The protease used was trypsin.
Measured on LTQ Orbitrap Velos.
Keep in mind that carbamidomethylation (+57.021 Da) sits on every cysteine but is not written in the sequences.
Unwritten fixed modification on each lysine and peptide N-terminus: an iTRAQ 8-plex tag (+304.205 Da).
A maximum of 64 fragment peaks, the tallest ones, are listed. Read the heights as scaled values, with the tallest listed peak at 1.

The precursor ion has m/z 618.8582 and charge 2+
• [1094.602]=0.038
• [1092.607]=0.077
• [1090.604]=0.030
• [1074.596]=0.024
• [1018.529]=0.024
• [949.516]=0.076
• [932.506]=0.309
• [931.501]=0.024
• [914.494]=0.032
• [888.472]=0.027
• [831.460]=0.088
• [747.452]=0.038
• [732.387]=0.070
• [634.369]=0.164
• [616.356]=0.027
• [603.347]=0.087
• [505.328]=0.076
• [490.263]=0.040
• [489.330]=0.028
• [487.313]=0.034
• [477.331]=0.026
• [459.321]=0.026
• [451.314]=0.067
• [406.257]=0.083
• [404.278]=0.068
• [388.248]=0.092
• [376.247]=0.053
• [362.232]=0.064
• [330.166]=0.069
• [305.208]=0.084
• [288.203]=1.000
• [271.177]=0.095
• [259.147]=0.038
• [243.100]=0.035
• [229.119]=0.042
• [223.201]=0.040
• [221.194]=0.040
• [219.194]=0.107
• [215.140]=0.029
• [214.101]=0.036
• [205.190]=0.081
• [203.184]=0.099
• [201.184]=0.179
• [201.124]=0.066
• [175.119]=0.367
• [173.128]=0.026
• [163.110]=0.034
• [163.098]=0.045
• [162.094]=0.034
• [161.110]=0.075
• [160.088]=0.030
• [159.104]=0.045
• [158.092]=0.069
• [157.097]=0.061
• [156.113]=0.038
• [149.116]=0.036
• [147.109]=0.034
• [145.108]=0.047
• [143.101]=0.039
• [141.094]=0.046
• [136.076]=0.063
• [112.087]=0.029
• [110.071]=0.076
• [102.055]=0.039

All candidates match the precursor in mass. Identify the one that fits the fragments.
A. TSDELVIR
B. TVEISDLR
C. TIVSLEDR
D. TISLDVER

(B)

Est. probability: 99%
Peak labels: 288.203: y2, 175.119: y1, 634.369: b3, 271.177: y2-NH3, 831.460: y7, 603.347: y5, 406.257: b1, 949.516: b6, 505.328: b2, 732.387: y6, 330.166: internal EIS, 158.092: y1-NH3, 201.124: internal IS, 229.119: internal VE, 490.263: y4, 102.055: imm E, 747.452: b4, 487.313: b2-H2O, 112.087: imm R-NH3, 616.356: b3-H2O, 173.128: internal IS-CO, 477.331: a2, 931.501: b6-H2O